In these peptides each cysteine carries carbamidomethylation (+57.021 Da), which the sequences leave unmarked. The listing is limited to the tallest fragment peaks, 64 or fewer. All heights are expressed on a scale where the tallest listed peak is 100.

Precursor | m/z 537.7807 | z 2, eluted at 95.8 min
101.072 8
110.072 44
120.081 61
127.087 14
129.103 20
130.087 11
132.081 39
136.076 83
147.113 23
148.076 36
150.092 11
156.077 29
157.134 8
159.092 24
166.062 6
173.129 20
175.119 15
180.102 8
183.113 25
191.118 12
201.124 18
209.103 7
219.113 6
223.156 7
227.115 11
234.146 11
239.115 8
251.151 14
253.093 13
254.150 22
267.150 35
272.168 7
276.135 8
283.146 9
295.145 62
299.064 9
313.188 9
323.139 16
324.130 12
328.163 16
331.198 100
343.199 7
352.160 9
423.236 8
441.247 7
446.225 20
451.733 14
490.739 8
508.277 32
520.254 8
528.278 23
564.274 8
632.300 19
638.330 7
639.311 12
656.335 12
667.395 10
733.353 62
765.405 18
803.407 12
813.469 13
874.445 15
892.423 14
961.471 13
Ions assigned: y1 at 156.077 | y2 at 227.115 | y3 at 328.163 | y4 at 441.247 | y5 at 528.278 | y6 at 656.335 | y7 at 803.407 | y8 at 874.445 | y9 at 961.471 | b2 at 201.124 | y2-H2O at 209.103 | y4-H2O at 423.236 | y6-H2O at 638.330 | y6-NH3 at 639.311 | b2-H2O at 183.113 | b3-H2O at 254.150 | a2 at 173.129 | imm(Q) at 101.072 | imm(H) at 110.072 | imm(F) at 120.081
Putative peptide: LSAFQSITAH
Chance of being right: 99%
Close rivals: n/a
Elemental formula: C48H75N13O15 | Theoretical neutral mass: 1073.5506 Da | Error: -3.5 ppm | Share of listed intensity explained: 30% | Backbone bonds with an ion: 9 of 9 | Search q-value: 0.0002 | Protein match: UTP20 small subunit processome component (UTP20, A0A8V0YC22) | Protein's organism: Gallus gallus

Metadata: The proteins were cleaved with trypsin. Data were collected with HCD fragmentation on Q Exactive.